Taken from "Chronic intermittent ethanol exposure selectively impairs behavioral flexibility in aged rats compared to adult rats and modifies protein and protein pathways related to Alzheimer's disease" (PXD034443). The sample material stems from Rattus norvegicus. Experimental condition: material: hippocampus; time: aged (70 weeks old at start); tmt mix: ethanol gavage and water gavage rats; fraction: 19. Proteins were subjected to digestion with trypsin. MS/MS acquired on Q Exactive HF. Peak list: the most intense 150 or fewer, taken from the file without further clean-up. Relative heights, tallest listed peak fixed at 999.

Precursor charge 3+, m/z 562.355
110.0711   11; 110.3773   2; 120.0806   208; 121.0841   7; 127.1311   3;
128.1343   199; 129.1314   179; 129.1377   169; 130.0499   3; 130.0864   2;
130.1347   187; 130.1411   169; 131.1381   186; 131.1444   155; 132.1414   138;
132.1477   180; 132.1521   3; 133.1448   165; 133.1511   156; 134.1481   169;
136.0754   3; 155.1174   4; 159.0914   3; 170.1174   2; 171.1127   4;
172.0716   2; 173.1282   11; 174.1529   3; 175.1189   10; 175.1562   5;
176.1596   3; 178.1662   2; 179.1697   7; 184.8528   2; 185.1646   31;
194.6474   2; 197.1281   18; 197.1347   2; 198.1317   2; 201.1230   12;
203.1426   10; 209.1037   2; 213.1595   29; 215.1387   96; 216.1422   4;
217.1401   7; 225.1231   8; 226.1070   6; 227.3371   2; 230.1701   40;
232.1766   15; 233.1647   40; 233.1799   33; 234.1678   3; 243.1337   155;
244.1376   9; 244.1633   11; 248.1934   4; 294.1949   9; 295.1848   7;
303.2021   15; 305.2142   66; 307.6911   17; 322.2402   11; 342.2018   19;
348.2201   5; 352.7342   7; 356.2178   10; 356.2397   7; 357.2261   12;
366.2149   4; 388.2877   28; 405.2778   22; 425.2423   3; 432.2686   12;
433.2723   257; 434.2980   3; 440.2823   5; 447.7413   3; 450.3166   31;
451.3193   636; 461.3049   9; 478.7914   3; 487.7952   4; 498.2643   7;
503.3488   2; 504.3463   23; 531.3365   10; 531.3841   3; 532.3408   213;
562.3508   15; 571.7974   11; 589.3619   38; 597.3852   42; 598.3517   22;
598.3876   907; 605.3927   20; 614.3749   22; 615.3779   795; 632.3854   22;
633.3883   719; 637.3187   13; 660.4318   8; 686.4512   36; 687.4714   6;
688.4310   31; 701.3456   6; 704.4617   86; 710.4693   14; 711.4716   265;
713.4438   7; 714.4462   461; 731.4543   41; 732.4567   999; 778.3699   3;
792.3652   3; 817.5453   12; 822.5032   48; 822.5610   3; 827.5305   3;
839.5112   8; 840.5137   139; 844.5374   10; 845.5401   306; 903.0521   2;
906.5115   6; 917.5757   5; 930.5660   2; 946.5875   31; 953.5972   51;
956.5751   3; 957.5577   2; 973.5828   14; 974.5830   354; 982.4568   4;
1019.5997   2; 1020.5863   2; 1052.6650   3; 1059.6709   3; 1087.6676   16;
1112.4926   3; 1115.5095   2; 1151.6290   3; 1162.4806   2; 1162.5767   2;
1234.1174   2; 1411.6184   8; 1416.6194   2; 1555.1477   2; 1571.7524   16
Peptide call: (+304.21)-QVTVLELFK(+304.21)
Match confidence: 0.99
Competing matches: none
Mods: a TMTpro tag on the N-terminus and a TMTpro tag on K9
Molecular formula: C67[13C]14H135N13[15N]4O20
Matched intensity: 91%
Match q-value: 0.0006
Marked peaks:
120.0806	F immonium
121.0841	F immonium iso1
127.1311	reporter
128.1343	reporter
129.1314	reporter
129.1377	reporter
130.1347	reporter
130.1411	reporter
131.1381	reporter
131.1444	reporter
132.1414	reporter
132.1477	reporter
132.1521	reporter
133.1448	reporter
133.1511	reporter
134.1481	reporter
173.1282	internal-VT-CO
185.1646	internal-VL-CO
201.1230	internal-VT
213.1595	internal-VL
215.1387	internal-LE-CO
216.1422	internal-LE-CO iso1
225.1231	internal-LE-H2O
243.1337	internal-LE
244.1376	internal-LE iso1
305.2142	tag ion
342.2018	internal-VLE
356.2178	internal-LEL
356.2397	y3++
405.2778	a1
433.2723	b1
451.3193	y1
504.3463	a2
532.3408	b2
562.3508	parent+++
598.3876	y2
605.3927	a3
615.3779	b3-H2O
633.3883	b3
704.4617	a4
711.4716	y3
714.4462	b4-H2O
732.4567	b4
817.5453	a5
822.5032	y4-H2O
827.5305	b5-H2O
840.5137	y4
845.5401	b5
946.5875	a6
953.5972	y5
956.5751	b6-H2O
957.5577	b6-NH3
974.5830	b6
1052.6650	y6
1059.6709	a7
1087.6676	b7